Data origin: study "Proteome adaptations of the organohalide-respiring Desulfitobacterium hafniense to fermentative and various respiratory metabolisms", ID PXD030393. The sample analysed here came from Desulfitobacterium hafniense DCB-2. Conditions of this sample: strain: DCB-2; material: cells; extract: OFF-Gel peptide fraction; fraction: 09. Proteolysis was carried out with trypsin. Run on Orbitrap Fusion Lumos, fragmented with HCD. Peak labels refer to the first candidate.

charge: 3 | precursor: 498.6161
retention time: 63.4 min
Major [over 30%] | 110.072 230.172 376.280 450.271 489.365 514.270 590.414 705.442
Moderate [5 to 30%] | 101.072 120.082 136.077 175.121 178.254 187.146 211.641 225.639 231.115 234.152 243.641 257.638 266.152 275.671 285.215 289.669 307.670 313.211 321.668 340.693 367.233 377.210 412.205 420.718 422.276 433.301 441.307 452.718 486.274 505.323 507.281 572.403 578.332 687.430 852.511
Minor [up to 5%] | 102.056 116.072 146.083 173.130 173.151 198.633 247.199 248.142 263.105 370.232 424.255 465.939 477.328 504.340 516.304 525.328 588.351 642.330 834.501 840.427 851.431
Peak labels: y1 at 376.28, y2 at 489.37, y3 at 590.41, y4 at 705.44, y5 at 852.51, b1 at 377.21, b2 at 514.27, b2^2 at 257.64, b3 at 642.33, b3^2 at 321.67, b5^2 at 452.72, y3-H2O at 572.40, y4-H2O at 687.43, y5-H2O at 834.50, b2-CH4SO at 450.27, b3-CH4SO at 578.33, b5-CH4SO at 840.43, a2 at 486.27, internal-FD at 263.11, imm(Q) at 101.07, imm(H) at 110.07, imm(F) at 120.08, whole tag at 230.17
Putative peptide: [+229.1629]-M[+15.9949]HQFDTIK[+229.1629] (0.99)
Chemical formula: C61[13C]8H110N14[15N]2O18S
Calculated mass: 1492.8114 Da
Intensity explained: 61%
Cleavages seen: 7 of 7
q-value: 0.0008
Protein match: Peptidase dimerisation domain protein (Dhaf_2961, B8FYR1)
Position in protein: 40-47
Taxon: Desulfitobacterium hafniense
Precursor neutral mass: 1492.826 Da
Order not fixed by the main ion series: none